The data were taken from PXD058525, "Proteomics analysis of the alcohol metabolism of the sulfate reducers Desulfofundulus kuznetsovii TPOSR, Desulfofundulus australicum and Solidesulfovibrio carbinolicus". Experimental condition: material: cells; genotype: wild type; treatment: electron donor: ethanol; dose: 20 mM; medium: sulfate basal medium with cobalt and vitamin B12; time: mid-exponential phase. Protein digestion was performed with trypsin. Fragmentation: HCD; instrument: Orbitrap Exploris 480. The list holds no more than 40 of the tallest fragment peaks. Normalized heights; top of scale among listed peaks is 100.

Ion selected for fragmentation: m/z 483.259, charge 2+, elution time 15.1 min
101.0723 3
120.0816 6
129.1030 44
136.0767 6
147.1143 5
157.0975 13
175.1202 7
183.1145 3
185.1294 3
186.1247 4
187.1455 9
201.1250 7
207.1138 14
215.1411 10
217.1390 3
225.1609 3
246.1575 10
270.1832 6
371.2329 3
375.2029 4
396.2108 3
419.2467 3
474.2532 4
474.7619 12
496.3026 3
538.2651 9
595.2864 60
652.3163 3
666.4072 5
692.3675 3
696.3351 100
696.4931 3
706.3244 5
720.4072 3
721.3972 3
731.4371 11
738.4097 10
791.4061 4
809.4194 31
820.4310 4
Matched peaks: 696.3351 (y(6)) | 595.2864 (y(5)) | 129.1030 (a(2)) | 809.4194 (y(7)) | 157.0975 (b(2)) | 215.1411 (internal IT) | 246.1575 (y(2)) | 187.1455 (internal IT-28) | 538.2651 (y(4)) | 175.1202 (y(1)) | 270.1832 (b(3)) | 136.0767 (immonium Y) | 474.2532 (parent-18^2) | 375.2029 (y(3)) | 371.2329 (b(4)) | 396.2108 (y(7)-18^2)
Call: GVITGYEAR, 99%
Mods: none; Matched intensity: 72%; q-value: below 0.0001; Observed mass: 964.503 Da; Order not fixed by the main ion series: G1-V2